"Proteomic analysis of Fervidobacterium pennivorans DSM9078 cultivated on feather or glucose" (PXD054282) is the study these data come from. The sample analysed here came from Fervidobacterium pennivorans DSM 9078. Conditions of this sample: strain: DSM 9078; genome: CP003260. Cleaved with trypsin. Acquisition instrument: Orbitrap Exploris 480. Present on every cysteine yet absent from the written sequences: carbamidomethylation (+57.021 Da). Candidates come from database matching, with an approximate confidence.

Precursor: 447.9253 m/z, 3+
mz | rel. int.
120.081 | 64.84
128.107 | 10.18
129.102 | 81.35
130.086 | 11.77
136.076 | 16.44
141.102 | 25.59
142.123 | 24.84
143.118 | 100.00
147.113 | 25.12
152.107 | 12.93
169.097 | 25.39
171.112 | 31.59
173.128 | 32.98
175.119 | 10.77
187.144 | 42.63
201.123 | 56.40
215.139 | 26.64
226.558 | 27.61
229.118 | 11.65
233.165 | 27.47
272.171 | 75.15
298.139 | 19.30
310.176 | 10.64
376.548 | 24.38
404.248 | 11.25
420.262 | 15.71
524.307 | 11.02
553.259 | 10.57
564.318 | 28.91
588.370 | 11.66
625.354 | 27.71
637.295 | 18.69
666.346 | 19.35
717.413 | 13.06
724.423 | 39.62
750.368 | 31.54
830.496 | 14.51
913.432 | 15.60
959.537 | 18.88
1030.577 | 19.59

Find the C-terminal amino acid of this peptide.
Lysine, K.

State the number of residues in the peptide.
Residues: 12.

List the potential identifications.
LTPAELEALKEK
Confidence: 99%
Other candidates: none

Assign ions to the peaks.
y1-H2O 129.102, y1-NH3 130.086, y1 147.113, a2 187.144, b2 215.139, int(PAE) 298.139, y10^3+ 376.548, y3 404.248, y10^2+ 564.318, y5 588.370, b6 625.354, y6 717.413, y7 830.496, y8 959.537, y9 1030.577